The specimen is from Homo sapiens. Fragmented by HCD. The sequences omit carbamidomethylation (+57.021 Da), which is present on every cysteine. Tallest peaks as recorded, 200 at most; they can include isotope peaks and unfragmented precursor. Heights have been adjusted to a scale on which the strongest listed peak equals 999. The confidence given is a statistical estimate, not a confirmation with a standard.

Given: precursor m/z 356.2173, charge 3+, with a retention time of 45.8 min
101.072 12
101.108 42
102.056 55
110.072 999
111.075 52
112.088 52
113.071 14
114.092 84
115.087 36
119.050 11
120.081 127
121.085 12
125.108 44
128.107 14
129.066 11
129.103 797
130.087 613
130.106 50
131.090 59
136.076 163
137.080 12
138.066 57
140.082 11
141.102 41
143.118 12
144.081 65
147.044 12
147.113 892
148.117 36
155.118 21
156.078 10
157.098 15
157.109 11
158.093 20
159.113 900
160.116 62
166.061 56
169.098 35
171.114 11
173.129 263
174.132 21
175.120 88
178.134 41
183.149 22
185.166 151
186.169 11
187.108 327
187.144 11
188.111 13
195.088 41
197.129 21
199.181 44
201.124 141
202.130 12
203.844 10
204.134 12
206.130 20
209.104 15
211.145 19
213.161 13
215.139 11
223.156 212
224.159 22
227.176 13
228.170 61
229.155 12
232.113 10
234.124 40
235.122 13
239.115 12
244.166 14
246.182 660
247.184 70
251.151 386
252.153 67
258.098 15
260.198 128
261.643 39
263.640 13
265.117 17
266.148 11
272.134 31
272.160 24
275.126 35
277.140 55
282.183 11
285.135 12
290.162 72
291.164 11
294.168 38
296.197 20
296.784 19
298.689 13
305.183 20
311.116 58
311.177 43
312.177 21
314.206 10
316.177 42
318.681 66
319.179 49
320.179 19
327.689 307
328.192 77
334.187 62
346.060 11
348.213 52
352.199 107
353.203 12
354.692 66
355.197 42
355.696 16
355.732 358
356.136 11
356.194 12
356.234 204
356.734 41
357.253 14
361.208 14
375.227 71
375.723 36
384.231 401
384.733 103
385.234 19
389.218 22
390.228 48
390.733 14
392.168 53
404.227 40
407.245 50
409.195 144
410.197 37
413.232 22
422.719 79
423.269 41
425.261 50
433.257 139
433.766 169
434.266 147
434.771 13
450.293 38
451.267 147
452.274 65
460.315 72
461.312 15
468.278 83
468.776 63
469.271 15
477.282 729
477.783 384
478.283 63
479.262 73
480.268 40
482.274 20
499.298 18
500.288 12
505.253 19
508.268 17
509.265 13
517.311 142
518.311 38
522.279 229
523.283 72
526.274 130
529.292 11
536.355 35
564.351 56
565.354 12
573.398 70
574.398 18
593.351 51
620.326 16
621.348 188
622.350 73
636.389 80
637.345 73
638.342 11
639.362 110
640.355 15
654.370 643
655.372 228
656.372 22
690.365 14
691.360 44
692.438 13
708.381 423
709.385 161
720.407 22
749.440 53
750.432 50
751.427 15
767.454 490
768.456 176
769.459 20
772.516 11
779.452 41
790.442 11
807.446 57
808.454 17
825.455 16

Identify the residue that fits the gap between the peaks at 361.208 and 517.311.
They sit 156.103 apart, and that matches arginine (R) (residue mass 156.101).

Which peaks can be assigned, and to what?
110.072 imm H, 159.113 int. SV-28, 147.113 y1, 129.103 y1-18, 477.282 y8^2, 246.182 y2, 654.370 y5, 130.087 y1-17, 767.454 y6, 384.231 y6^2, 251.151 int. IH, 477.783 y8^2 isotope, 187.108 int. SV, 327.689 y5^2, 173.129 a2, 522.279 int. IHRD, 655.372 y5 isotope, 223.156 int. IH-28, 768.456 y6 isotope, 433.766 y7^2, 185.166 int. VI-28, 434.266 y7^2 isotope, 409.195 int. HRD, 517.311 y4, 201.124 b2, 384.733 y6^2 isotope, 468.278 y8-18^2, 328.192 y5^2 isotope, 637.345 y5-17, 523.283 int. IHRD isotope, 375.227 y6-18^2, 247.184 y2 isotope, 252.153 int. IH isotope, 318.681 y5-18^2, 478.283 y8^2 2nd isotope, 468.776 y8-18^2 isotope, 160.116 int. SV-28 isotope, 228.170 y2-18, 131.090 y1-17 isotope, 749.440 y6-18, 111.075 imm H isotope, 112.088 imm R-17, 130.106 y1-18 isotope, 750.432 y6-17, 319.179 y5-18^2 isotope, 101.108 imm K, 518.311 y4 isotope, 294.168 int. HR, 410.197 int. HRD isotope, 148.117 y1 isotope, 169.098 int. SV-18, 272.134 int. RD, 656.372 y5 2nd isotope, 224.159 int. IH-28 isotope, 174.132 a2 isotope, 769.459 y6 2nd isotope, 385.234 y6^2 2nd isotope, 499.298 y4-18, 508.268 int. HRDV, 361.208 y3, 434.771 y7^2 2nd isotope, 213.161 int. VI, 188.111 int. SV isotope, 500.288 y4-17, 202.130 b2 isotope, 229.155 y2-17, 186.169 int. VI-28 isotope, 282.183 b3-18

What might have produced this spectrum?
LSVIHRDVK
Posterior probability: 0.99